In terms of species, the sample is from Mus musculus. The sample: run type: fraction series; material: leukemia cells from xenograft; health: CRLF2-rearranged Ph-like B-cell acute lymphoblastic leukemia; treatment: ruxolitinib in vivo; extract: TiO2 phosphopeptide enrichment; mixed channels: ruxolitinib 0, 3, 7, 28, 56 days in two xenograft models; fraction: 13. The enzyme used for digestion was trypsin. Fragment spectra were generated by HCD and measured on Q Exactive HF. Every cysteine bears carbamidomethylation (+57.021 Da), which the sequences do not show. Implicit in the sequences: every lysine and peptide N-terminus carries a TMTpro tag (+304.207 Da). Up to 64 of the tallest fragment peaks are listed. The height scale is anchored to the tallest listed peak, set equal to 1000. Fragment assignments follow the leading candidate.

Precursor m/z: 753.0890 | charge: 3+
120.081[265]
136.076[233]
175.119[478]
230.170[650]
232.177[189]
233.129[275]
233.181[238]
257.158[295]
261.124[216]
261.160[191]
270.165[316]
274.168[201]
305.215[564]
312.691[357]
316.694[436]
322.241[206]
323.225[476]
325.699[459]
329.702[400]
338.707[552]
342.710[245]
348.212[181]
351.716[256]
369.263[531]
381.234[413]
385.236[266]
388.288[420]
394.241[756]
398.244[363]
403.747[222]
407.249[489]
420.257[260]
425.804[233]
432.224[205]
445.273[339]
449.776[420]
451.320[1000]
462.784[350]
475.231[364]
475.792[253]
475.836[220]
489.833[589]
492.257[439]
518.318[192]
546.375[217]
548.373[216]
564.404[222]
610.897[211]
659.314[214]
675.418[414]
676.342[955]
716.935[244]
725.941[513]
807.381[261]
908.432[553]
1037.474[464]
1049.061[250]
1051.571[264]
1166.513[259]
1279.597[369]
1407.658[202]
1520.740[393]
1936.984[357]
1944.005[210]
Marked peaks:
175.119 y_1 +R
492.257 y_4 +PYG
676.342 y_6 +PS
807.381 y_7 +M
908.432 y_8 +T
1037.474 y_9 +E
1166.513 y_10 +E
1279.597 y_11 +L
1407.658 y_12 +Q
1520.740 y_13 +L
369.263 b_1++ +K
425.804 b_2++ +L
489.833 b_3++ +Q
546.375 b_4++ +L
610.897 b_5++ +E
675.418 b_6++ +E
725.941 b_7++ +T
475.231 y_4-NH3
659.314 y_6-NH3
716.935 b_7-H2O++
136.076 imm. Y
305.215 whole tag
Candidates, best first:
1) KLQLEETMPSPYGR (firm, 99%)
Modifications: only the fixed ones
Molecular formula: C88[13C]14H167N21[15N]4O29S
Matched intensity: 38%
Protein match: DNA topoisomerase 2-beta (Top2b, Q64511)
Residues: 1215-1228
Protein's organism: Mus musculus
Residues whose order the peaks leave open: P9-S10, P11-G13